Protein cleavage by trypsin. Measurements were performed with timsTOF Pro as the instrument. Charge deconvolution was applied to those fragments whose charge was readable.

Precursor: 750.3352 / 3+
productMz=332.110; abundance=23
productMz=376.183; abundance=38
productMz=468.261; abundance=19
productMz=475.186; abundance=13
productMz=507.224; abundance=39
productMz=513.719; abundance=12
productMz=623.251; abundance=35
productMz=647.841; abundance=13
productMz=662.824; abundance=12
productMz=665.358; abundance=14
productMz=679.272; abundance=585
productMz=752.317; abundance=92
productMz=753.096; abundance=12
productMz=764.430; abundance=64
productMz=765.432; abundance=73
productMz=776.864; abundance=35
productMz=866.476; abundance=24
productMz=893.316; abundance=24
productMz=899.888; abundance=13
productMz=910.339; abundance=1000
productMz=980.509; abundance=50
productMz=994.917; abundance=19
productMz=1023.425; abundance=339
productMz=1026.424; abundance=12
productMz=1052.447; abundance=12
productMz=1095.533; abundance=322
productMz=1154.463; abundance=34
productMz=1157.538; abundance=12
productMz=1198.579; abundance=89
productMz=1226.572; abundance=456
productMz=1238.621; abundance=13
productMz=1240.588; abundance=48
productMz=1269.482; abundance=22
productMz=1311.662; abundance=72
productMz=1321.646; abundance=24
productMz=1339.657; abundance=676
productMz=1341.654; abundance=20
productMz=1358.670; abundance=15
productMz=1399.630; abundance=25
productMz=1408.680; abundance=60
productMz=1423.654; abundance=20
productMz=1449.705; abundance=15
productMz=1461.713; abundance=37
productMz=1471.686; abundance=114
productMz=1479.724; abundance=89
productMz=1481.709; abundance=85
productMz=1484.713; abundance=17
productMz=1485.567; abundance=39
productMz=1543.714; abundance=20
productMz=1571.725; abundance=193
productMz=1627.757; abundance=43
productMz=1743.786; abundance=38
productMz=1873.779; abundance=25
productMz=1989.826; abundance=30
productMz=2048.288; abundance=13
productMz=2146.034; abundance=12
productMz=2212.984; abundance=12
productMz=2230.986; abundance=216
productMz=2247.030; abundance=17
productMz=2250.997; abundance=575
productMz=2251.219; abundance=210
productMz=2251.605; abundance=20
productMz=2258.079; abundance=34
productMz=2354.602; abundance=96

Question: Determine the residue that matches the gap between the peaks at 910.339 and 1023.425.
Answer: The gap equals 113.086 and corresponds to leucine or isoleucine (L/I), which has a residue mass of 113.084.

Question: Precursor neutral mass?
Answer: M = (m/z − 1.00728) × 3 = 2247.984 Da.

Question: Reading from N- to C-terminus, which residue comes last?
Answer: Lysine, K.

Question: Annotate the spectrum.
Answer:
y4+: 376.183
y5+ +M: 507.224
y7+ +GD: 679.272
y9+ +C(cam)A: 910.339
y10+ +L: 1023.425
y11+ +M: 1154.463
y12+ +D: 1269.482
y14+ +TD: 1485.567
y16++ +K(hib)V: 899.888
b5+: 665.358
b6+ +V: 764.430
b8+ +TD: 980.509
b9+ +D: 1095.533
b10+ +M: 1226.572
b11+ +L: 1339.657
b14+ +C(cam)AG: 1627.757
b17++ +DMD: 994.917
y9-NH3+: 893.316
b11-H2O+: 1321.646
b13-H2O++: 776.864
a10+: 1198.579
a11+: 1311.662
int TDD: 332.110
int DDML: 475.186

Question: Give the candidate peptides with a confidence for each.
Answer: {"AHIEK(hib)VTDDMLC(cam)AGDMDGGK": "90%"}

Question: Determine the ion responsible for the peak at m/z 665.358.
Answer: The peak at m/z 665.358 belongs to b5+, i.e. the first 5 residues (AHIEK), charge 1+.

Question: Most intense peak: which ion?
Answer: The ion observed at m/z 910.339 is y9+. It represents the last 9 residues (CAGDMDGGK), charge 1+.

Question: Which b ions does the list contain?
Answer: b5, b6, b8, b9, b10, b11, b14 and b17.

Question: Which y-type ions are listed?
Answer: y4, y5, y7, y9, y10, y11, y12, y14 and y16.